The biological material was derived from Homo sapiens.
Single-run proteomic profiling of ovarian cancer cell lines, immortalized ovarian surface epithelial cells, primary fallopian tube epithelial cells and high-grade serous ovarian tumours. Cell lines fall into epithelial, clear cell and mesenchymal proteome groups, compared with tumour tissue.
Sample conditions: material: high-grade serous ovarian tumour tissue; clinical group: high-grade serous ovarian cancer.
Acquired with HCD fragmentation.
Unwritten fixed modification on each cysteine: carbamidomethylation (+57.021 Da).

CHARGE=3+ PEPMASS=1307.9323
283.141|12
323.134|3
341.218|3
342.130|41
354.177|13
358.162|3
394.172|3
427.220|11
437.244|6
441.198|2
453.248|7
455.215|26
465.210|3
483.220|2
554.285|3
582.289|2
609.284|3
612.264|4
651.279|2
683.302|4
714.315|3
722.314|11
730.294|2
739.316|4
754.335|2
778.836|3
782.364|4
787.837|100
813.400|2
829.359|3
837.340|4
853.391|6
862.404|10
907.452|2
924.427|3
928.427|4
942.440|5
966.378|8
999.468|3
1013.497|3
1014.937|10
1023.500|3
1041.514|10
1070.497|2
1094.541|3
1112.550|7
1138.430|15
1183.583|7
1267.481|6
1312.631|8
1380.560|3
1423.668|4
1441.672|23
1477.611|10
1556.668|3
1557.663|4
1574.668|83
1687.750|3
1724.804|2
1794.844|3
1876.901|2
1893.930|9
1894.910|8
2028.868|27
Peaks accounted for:
  651.28 y5
  722.31 y6 +A
  837.34 y7 +D
  966.38 y8 +E
  1138.43 y10 +GD
  1267.48 y11 +E
  1380.56 y12 +L
  1477.61 y13 +P
  739.32 y13(2+)
  1574.67 y14 +P
  787.84 y14(2+)
  1687.75 y15 +I
  2028.87 y18 +PDE
  1014.94 y18(2+)
  341.22 b4
  813.40 b8
  942.44 b9 +E
  1041.51 b10 +V
  1112.55 b11 +A
  1183.58 b12 +A
  1312.63 b13 +E
  1441.67 b14 +E
  1794.84 b18
  1893.93 b19 +V
  730.29 y13-H2O(2+)
  1556.67 y14-H2O
  778.84 y14-H2O(2+)
  924.43 b9-H2O
  1023.50 b10-H2O
  1094.54 b11-H2O
  1423.67 b14-H2O
  1876.90 b19-NH3
  283.14 int PNA
  342.13 int PDE
  354.18 int PNAA
  358.16 int IDE
  437.24 int EIPP
  441.20 int VPDE
  453.25 int PNAAV
  455.22 int PDEI
  609.28 int PPLEGD
  1557.66 y14-H2O+i
Shortlist:
1. LGLGIDEDEVAAEEPNAAVPDEIPPLEGDEDASRMEE, near certain, 99%
Theoretical neutral mass: 3920.7633 Da
Matched intensity: 85%
From protein: Heat shock protein HSP 90-beta (HSP90AB1, P08238)
Organism: Homo sapiens
Measured neutral mass: 3920.775 Da